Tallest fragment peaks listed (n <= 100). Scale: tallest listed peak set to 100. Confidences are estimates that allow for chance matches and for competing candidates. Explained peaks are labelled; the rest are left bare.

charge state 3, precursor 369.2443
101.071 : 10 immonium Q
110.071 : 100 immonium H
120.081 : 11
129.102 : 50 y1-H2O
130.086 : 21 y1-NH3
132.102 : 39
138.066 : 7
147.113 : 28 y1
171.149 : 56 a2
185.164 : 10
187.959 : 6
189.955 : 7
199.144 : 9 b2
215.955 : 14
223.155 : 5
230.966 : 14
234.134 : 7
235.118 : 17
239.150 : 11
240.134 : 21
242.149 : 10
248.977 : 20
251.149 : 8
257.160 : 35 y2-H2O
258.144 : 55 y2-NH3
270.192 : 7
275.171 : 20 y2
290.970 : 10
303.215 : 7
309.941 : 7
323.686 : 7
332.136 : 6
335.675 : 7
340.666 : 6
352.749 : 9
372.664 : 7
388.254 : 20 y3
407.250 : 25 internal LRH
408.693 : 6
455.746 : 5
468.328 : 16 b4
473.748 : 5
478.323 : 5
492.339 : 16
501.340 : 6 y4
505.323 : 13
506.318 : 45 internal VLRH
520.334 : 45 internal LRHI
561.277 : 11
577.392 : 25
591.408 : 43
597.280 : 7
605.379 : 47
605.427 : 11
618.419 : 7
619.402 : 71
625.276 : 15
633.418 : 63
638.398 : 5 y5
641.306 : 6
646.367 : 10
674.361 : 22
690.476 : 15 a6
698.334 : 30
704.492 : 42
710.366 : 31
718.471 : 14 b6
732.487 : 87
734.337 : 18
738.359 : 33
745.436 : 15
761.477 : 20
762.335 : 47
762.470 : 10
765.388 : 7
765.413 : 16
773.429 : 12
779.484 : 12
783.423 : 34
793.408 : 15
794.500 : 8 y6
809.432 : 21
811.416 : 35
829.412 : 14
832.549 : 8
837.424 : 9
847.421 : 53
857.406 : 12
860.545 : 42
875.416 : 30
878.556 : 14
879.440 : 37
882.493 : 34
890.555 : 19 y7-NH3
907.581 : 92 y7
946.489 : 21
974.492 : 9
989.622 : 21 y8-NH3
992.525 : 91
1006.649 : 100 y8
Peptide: VVLRHIIQK, 99%
Modified residues: none
Molecular formula: C51H92N16O11
Calculated mass: 1104.7131 Da
Error: -1.9 ppm
Explained intensity: 35%
Bond coverage: 8 of 8
From protein: Glutathione S-transferase C-terminal domain-containing protein (GSTCD, Q8NEC7)
Position in protein: 107-115
Precursor neutral mass: 1104.711 Da
Order not fixed by the main ion series: none

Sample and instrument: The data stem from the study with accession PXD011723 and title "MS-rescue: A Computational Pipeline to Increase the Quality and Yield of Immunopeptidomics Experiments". Sample from Homo sapiens. A protease was not used on the sample before the peptides were measured. The experiment used Orbitrap Fusion Lumos as its mass spectrometer.